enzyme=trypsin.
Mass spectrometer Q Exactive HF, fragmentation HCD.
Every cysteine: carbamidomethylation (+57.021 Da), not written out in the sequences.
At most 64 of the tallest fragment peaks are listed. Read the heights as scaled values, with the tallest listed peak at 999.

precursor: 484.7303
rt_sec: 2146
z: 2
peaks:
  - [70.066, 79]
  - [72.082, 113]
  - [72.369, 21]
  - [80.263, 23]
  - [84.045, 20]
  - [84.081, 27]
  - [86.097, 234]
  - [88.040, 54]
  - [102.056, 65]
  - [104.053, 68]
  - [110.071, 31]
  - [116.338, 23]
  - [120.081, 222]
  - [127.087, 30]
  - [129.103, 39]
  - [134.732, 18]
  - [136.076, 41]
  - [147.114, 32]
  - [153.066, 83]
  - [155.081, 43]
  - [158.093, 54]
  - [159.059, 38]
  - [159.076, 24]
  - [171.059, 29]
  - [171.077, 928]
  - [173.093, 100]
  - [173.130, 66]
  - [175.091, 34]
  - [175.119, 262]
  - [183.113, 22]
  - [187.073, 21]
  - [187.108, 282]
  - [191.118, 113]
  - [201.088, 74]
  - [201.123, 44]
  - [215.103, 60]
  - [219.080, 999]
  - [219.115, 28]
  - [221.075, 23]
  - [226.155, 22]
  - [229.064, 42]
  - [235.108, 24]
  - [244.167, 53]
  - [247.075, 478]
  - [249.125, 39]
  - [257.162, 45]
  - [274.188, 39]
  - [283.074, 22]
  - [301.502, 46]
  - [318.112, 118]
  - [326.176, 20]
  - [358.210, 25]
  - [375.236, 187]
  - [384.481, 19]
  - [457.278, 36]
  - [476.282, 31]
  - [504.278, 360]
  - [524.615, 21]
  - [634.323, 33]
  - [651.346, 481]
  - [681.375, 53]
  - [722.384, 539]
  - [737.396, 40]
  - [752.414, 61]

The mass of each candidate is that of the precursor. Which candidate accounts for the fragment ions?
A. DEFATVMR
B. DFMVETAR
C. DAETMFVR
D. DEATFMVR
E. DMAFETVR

(E)

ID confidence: 0.99
Assignments: 175.12 [y(1) +R] | 274.19 [y(2) +V] | 375.24 [y(3) +T] | 504.28 [y(4) +E] | 651.35 [y(5) +F] | 326.18 [y(5)^2] | 722.38 [y(6) +A] | 247.08 [b(2) +DM] | 318.11 [b(3) +A] | 158.09 [y(1)-17] | 257.16 [y(2)-17] | 358.21 [y(3)-17] | 634.32 [y(5)-17] | 229.06 [b(2)-18] | 88.04 [a(1)] | 219.08 [a(2)] | 173.13 [internal-TV-28] | 183.11 [internal-TV-18] | 191.12 [internal-AF-28] | 201.12 [internal-TV] | 219.12 [internal-AF] | 72.08 [immonium V] | 84.05 [immonium E-18] | 102.06 [immonium E] | 104.05 [immonium M] | 120.08 [immonium F]